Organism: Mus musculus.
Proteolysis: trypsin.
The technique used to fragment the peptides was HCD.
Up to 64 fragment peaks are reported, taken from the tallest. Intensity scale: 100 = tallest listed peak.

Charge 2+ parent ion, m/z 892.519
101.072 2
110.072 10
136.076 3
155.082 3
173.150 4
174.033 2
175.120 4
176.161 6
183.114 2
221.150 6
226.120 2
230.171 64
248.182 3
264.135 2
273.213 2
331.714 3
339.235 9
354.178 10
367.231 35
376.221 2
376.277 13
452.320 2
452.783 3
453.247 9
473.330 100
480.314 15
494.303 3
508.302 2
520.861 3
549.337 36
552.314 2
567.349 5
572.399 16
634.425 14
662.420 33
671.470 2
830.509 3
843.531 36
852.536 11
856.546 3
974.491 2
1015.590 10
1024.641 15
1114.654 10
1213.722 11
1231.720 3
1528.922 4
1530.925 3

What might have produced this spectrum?
1) (tmt)-HLS(ph)LPAGQVVPK(tmt): 99%

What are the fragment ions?
101.072 → imm(Q)
110.072 → imm(H)
226.120 → int PAG
230.171 → cleaved tag
339.235 → a1
354.178 → int PAGQ
367.231 → b1
376.277 → y1
452.320 → a2
453.247 → int PAGQV
473.330 → y2
480.314 → b2
508.302 → b8-H3PO4^2
549.337 → b3-H3PO4
552.314 → int PAGQVV
572.399 → y3
662.420 → b4-H3PO4
671.470 → y4
830.509 → b6-H3PO4
843.531 → precursor-H3PO4^2
856.546 → y6
1015.590 → b8-H3PO4
1024.641 → y8
1114.654 → b9-H3PO4
1213.722 → b10-H3PO4

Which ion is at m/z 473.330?
You are looking at y2 at m/z 473.330, which corresponds to the last 2 residues (PK), charge 1+.

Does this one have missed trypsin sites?
The peptide contains none.

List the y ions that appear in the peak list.
y1, y2, y3, y4, y6 and y8.

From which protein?
Hyccin 2 (Hycc2, Q8C729), residues 428 to 439.